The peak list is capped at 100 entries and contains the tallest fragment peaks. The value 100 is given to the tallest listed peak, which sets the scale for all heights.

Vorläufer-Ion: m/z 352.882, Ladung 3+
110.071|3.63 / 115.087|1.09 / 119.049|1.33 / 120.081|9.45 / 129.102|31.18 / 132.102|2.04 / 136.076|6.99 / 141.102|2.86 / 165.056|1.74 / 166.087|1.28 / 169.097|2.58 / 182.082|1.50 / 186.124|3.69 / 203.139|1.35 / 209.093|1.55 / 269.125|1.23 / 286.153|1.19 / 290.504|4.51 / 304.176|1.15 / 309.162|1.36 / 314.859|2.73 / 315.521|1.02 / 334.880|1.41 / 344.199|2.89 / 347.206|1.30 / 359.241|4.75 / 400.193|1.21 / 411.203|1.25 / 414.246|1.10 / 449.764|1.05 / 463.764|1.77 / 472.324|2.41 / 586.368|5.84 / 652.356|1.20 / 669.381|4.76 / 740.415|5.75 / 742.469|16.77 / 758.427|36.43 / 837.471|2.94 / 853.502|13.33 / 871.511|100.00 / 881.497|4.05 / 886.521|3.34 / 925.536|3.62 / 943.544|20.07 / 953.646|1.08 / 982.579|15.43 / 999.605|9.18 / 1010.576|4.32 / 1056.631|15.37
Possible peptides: {"GKERNIRAL": "confident, 99%"}
Theoretical neutral mass: 1055.6200 Da; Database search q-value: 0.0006
Explained peaks: 132.102 y1 | 169.097 b2-NH3 | 186.124 b2 | 203.139 y2 | 286.153 int ER | 347.206 parent-NH3+++ | 359.241 y3 | 400.193 int ERN | 414.246 int KER | 472.324 y4 | 586.368 y5 | 742.469 y6 | 837.471 b7-NH3 | 853.502 y7-H2O | 871.511 y7 | 925.536 b8 | 982.579 y8-NH3 | 999.605 y8 | 1056.631 parent

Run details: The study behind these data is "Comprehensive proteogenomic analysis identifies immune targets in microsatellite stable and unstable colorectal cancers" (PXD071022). Sample origin: Homo sapiens. Sample details: material: primary tumor tissue (colon); clinical group: colorectal adenocarcinoma; extract: HLA class I peptides (W6/32 immunoprecipitation). The peptides were not produced by a protease digestion step. The mass spectrometer was Orbitrap Ascend.